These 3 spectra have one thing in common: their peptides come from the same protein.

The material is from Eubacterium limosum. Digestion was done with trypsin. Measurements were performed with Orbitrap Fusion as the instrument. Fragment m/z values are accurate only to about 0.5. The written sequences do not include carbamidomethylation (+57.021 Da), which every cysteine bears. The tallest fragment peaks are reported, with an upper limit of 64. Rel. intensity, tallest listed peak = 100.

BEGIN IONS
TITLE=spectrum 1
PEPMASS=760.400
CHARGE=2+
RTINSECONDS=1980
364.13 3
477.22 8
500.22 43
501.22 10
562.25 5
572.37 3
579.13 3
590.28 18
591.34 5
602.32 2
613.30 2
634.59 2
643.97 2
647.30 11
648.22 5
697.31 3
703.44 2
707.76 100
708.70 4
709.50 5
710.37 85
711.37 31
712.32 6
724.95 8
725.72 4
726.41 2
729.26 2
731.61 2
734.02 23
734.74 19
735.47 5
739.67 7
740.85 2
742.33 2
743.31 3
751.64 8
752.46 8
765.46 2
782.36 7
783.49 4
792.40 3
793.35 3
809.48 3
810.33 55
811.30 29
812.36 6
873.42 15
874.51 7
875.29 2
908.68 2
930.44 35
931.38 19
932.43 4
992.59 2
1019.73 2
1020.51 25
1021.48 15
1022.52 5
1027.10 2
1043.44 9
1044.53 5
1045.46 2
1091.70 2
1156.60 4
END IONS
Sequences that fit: {"AYEILGYPLPNNR": "secure"}
Interpreted peaks:
b(3) 364.13
b(4) 477.22
y(4) 500.22
y(4) iso1 501.22
a(5) 562.25
b(5)-H2O 572.37
b(5) 590.28
b(5) iso1 591.34
y(5) 613.30
b(6) 647.30
b(6) iso1 648.22
y(6) 710.37
y(6) iso1 711.37
y(12)++ 724.95
a(7) 782.36
b(7)-H2O 792.40
b(7) 810.33
b(7) iso1 811.30
y(7) 873.42
y(7) iso1 874.51
y(8) 930.44
y(8) iso1 931.38
b(9) 1020.51
b(9) iso1 1021.48
y(9) 1043.44
y(9) iso1 1044.53
y(10) 1156.60

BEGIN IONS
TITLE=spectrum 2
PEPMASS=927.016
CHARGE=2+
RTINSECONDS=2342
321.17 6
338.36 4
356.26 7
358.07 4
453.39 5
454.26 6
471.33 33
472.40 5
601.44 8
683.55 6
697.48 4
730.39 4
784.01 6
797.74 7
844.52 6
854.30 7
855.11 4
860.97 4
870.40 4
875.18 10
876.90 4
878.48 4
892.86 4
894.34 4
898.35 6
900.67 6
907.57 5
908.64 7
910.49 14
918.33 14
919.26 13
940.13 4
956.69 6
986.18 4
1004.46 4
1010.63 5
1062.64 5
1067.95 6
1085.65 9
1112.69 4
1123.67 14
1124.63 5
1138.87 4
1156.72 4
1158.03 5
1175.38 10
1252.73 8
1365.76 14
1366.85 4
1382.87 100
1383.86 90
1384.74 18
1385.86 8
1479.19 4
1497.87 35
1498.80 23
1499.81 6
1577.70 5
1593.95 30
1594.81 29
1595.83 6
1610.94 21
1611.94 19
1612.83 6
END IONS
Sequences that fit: {"NKLDPEAEILEILDIK": "secure"}
Interpreted peaks:
b(3)-H2O 338.36
b(3) 356.26
b(4)-H2O 453.39
b(4)-NH3 454.26
b(4) 471.33
b(4) iso1 472.40
y(5) 601.44
b(6) 697.48
y(6) 730.39
precursor-H2O++ 918.33
y(8) 956.69
b(9) 1010.63
y(9) 1085.65
b(10) 1123.67
b(10) iso1 1124.63
y(10)-H2O 1138.87
y(10) 1156.72
b(11) 1252.73
b(12) 1365.76
b(12) iso1 1366.85
y(12) 1382.87
y(12) iso1 1383.86
y(13) 1497.87
y(13) iso1 1498.80
b(14) or y(14)-NH3 1593.95
y(14) 1610.94
y(14) iso1 1611.94

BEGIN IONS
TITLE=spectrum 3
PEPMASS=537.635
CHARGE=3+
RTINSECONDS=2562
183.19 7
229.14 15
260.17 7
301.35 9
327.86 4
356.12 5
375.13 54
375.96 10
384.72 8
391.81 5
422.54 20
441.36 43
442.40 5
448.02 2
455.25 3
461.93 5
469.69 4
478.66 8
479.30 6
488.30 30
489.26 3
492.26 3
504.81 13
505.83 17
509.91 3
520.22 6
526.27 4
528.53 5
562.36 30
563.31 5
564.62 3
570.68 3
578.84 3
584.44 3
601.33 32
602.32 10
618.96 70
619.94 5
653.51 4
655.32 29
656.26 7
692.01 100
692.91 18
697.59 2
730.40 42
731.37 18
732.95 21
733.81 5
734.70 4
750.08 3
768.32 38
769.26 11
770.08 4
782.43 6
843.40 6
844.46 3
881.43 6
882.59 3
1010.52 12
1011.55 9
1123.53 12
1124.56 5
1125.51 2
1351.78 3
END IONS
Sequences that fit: {"LDPEAEILEILDIK": "secure"}
Interpreted peaks:
b(2) 229.14
y(2) 260.17
y(5)++ 301.35
y(3) 375.13
y(3) iso1 375.96
b(7)++ 384.72
y(7)++ 422.54
b(8)++ 441.36
b(4) 455.25
y(8)++ 479.30
y(4) 488.30
y(4) iso1 489.26
b(9)++ 505.83
b(5) 526.27
b(10)++ 562.36
y(10)++ 578.84
y(5) 601.33
y(5) iso1 602.32
b(11)++ 618.96
b(6) 655.32
b(6) iso1 656.26
y(12)++ 692.01
y(6) 730.40
y(6) iso1 731.37
b(13)++ 732.95
b(7) 768.32
b(7) iso1 769.26
y(7) 843.40
y(7) iso1 844.46
b(8) 881.43
b(8) iso1 882.59
b(9) 1010.52
b(9) iso1 1011.55
b(10) 1123.53
b(10) iso1 1124.56
b(12) 1351.78

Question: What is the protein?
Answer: Ig-like domain-containing protein (PTZ04_20525, A0ABT5UUK4).

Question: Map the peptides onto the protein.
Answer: AYEILGYPLPNNR (74-86), NKLDPEAEILEILDIK (327-342), LDPEAEILEILDIK (329-342).

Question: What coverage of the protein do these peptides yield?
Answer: Of 582 residues, they cover 29 (5%).